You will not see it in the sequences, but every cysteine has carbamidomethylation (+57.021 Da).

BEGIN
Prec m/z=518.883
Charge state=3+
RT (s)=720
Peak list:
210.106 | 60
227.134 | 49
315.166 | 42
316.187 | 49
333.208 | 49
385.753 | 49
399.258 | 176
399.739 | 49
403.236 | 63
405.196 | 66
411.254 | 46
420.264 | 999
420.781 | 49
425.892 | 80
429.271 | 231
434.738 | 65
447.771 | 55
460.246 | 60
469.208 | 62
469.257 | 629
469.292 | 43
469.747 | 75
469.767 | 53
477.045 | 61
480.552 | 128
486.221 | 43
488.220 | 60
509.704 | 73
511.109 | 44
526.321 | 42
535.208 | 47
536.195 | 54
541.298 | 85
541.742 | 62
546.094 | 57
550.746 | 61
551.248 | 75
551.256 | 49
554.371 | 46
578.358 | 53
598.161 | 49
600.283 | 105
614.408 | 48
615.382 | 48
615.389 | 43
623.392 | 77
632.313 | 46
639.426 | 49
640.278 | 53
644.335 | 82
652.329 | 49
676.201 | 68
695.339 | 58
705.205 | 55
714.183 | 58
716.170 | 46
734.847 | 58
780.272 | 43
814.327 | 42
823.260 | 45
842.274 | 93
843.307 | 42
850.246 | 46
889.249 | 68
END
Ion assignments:
m/z 644.335: y5
m/z 535.208: y8^2
m/z 486.221: b4
m/z 550.746: y9-H3PO4^2
m/z 600.283: y10-H3PO4^2
m/z 551.248: y9-H3PO4^2 13C
Proposed peptides:
#1 QEVES[Phospho]EEEKPDR (90%)
Elemental formula: C59H96N17O30P | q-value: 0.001 | Protein's organism: Homo sapiens

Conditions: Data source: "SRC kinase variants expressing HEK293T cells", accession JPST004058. Species: Homo sapiens. Recorded for this sample: strain: HEK293T; material: cell lysate; extract: TiO2 phosphopeptide enrichment. The peptides result from digestion with trypsin.